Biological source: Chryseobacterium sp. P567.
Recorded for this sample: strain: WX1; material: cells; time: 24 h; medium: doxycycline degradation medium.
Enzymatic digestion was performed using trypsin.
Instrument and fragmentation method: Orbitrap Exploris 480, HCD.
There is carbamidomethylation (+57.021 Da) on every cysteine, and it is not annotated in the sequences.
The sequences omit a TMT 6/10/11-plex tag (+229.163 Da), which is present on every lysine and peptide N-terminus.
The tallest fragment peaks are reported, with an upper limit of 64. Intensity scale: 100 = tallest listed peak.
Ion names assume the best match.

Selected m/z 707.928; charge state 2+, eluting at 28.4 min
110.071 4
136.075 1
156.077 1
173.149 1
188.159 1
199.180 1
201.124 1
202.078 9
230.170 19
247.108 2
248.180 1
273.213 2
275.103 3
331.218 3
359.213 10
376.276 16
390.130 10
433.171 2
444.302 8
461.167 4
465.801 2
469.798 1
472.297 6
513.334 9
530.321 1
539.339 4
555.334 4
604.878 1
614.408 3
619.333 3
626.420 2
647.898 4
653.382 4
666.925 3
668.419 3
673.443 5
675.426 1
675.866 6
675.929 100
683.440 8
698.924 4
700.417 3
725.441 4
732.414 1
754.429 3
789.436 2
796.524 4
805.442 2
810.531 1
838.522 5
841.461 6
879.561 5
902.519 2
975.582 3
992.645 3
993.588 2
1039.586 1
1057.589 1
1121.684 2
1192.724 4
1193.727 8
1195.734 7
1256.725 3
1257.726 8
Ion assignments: prec-CH4SO++ = 675.929, intact tag = 230.170, y(1) = 376.276, b(1) = 359.213, y(2) = 513.334, a(2) = 444.302, y(4) = 683.440, b(2) = 472.297, y(6)-CH4SO = 879.561, b(6)-CH4SO = 838.522, b(3)-CH4SO = 555.334, Imm-H = 110.071, b(5)-CH4SO = 725.441, prec-H2O++ = 698.924, y(5) = 796.524, b(7)-CH4SO = 975.582, y(7)-CH4SO = 992.645, b(3) = 619.333, a(1) = 331.218, b(4)-CH4SO = 668.419, b(6) = 902.519, b(5) = 789.436, y(3) = 626.420, b(7) = 1039.586, b(4) = 732.414
Potential peptides:
  EIM[+15.9949]IGIHK, 99%
Elemental formula: C58[13C]8H113N13[15N]2O16S | Monoisotopic mass: 1413.8420 Da | Explained intensity: 64% | Bonds covered: 7 of 7 | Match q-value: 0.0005 | Precursor neutral mass: 1413.841 Da